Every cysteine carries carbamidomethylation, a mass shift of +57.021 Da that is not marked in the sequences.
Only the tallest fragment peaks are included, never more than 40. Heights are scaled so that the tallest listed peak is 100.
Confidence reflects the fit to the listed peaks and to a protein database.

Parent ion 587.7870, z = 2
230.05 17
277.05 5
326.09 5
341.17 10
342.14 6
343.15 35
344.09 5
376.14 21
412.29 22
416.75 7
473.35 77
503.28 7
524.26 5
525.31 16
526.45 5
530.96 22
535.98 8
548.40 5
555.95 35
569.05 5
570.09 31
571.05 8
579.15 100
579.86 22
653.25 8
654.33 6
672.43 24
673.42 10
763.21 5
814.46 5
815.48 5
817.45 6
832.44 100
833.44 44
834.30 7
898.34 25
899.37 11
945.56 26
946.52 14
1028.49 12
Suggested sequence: NDICFLAGHK [99%]
Elemental formula: C51H79N15O15S
Mass error: -0.5 ppm
Intensity explained: 73%
Cleavages seen: 8 of 9
Protein match: Kazal-like domain-containing protein (CHLRE_14g632450v5, A0A2K3CYT0)
Position in protein: 985-994
Measured neutral mass: 1173.559 Da
Stretches of unproven order: G8-H9
Assignments:
y7	832.44
precursor-H2O^2+	579.15
y8^2+	473.35
y7 13C	833.44
b3	343.15
y8	945.56
y6	672.43
y4	412.29
y9^2+	530.96
b2	230.05
y5	525.31
y8 13C	946.52
b9	1028.49
y6 13C	673.42
y3	341.17
b4	503.28
y7^2+	416.75
b7-NH3	817.45
y7-NH3	815.48
b3-NH3	326.09
y7-H2O	814.46
y5 13C	526.45
b6	763.21

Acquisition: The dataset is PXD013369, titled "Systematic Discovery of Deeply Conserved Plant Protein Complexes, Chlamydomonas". Sample: Chlamydomonas reinhardtii. Recorded for this sample: run type: fraction series; strain: UTEX 2337 (cell wall-less); material: whole cells; extract: nuclear extract (CelLytic PN kit); method: size exclusion fractionation (BioSep-SEC-s4000), Orbitrap Fusion; fraction: 27. Digestion: trypsin. Fragment masses are of low resolution, good to about 0.5 m/z.